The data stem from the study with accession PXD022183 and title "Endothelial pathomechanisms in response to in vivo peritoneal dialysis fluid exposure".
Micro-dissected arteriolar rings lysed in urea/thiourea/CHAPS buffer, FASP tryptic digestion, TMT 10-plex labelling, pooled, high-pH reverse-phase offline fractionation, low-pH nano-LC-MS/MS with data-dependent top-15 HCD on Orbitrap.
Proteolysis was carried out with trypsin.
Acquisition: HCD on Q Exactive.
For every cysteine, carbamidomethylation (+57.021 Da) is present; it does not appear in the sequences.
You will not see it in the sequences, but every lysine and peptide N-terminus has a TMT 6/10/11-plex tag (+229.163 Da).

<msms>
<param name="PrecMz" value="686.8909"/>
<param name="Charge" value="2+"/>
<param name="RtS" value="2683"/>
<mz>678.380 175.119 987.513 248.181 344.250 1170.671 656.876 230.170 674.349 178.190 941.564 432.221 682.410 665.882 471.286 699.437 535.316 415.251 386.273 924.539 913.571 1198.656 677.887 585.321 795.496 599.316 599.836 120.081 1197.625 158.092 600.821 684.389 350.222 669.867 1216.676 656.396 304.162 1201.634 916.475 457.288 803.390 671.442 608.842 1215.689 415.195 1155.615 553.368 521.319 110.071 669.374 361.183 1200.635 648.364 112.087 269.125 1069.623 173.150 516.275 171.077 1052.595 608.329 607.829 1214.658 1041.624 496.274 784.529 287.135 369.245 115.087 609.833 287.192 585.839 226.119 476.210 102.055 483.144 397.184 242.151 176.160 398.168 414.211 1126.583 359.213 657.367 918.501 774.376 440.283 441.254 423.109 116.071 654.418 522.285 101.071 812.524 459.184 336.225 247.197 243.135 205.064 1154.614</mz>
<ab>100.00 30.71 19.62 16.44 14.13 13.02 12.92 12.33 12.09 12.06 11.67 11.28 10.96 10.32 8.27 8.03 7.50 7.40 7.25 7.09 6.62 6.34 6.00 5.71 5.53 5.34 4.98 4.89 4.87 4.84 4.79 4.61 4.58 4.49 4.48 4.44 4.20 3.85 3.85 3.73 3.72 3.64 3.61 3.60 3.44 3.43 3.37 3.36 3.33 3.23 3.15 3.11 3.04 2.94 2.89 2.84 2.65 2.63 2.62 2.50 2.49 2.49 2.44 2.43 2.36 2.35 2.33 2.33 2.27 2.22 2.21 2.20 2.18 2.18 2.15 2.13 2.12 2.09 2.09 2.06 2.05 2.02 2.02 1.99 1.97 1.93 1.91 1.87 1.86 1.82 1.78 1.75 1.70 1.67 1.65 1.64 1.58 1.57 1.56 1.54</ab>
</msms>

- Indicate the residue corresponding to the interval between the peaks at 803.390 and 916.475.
  The step is 113.085; leucine or isoleucine (L/I) has residue mass 113.084 and matches it.

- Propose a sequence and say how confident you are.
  {"RALELEQER": 0.99}

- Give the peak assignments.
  [(175.119, "y1"), (304.162, "y2"), (432.221, "y3"), (674.349, "y5"), (803.390, "y6"), (916.475, "y7"), (987.513, "y8"), (386.273, "b1"), (699.437, "b4"), (350.222, "b4^2+"), (812.524, "b5"), (941.564, "b6"), (471.286, "b6^2+"), (1069.623, "b7"), (535.316, "b7^2+"), (1198.656, "b8"), (599.836, "b8^2+"), (158.092, "y1-NH3"), (287.135, "y2-NH3"), (414.211, "y3-H2O"), (415.195, "y3-NH3"), (440.283, "b2-NH3"), (553.368, "b3-NH3"), (682.410, "b4-NH3"), (795.496, "b5-NH3"), (924.539, "b6-NH3"), (1052.595, "b7-NH3"), (671.442, "a4"), (784.529, "a5"), (913.571, "a6"), (1041.624, "a7"), (1170.671, "a8"), (677.887, "p-H2O^2+"), (678.380, "p-NH3^2+"), (243.135, "int LE"), (101.071, "imm. Q"), (102.055, "imm. E"), (112.087, "imm. R-NH3"), (230.170, "intact tag")]